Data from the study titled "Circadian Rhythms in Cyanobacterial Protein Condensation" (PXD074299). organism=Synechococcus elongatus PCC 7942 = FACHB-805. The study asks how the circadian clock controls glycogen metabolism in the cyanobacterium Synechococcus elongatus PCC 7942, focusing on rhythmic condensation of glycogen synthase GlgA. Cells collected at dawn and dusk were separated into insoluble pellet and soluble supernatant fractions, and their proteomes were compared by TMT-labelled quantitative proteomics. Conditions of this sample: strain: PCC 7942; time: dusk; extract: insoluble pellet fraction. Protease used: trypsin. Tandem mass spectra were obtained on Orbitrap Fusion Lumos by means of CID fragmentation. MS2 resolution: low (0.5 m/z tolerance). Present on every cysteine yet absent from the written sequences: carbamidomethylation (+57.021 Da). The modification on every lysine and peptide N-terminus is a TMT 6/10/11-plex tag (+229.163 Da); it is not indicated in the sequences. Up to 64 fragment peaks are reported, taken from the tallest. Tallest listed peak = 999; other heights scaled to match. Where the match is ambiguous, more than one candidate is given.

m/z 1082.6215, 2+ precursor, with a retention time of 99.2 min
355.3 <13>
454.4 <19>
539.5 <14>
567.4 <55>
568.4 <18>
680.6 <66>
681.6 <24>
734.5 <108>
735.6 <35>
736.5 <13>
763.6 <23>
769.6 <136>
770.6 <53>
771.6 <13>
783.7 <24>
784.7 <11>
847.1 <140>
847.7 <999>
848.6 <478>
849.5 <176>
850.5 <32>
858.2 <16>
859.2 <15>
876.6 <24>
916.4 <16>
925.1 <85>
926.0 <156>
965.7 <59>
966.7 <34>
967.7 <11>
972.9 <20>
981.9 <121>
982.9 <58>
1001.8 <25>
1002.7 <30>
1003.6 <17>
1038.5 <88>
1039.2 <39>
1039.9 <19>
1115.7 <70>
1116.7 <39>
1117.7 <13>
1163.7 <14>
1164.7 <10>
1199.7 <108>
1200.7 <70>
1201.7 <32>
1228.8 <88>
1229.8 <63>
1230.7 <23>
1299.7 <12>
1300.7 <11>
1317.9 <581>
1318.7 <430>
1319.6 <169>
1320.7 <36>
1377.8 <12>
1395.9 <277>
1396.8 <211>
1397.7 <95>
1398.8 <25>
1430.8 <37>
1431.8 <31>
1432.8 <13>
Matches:
1) LM[Oxidation]LMIPGPTPVPEQVLLA (prob. 0.40)
2) LMLM[Oxidation]IPGPTPVPEQVLLA (prob. 0.35)
3) something else (prob. 0.25)
Measured neutral mass: 2163.228 Da
Labelled peaks under the best match: 847.7 (b5) | 1317.9 (y13) | 848.6 (b5 M+1) | 1318.7 (y13 M+1) | 1395.9 (b11) | 1396.8 (b11 M+1) | 769.6 (y7) | 734.5 (b4) | 1199.7 (b9) | 1200.7 (b9 M+1) | 965.7 (y9) | 770.6 (y7 M+1) | 1430.8 (y14) | 735.6 (b4 M+1) | 966.7 (y9 M+1) | 1431.8 (y14 M+1) | 1001.8 (b7)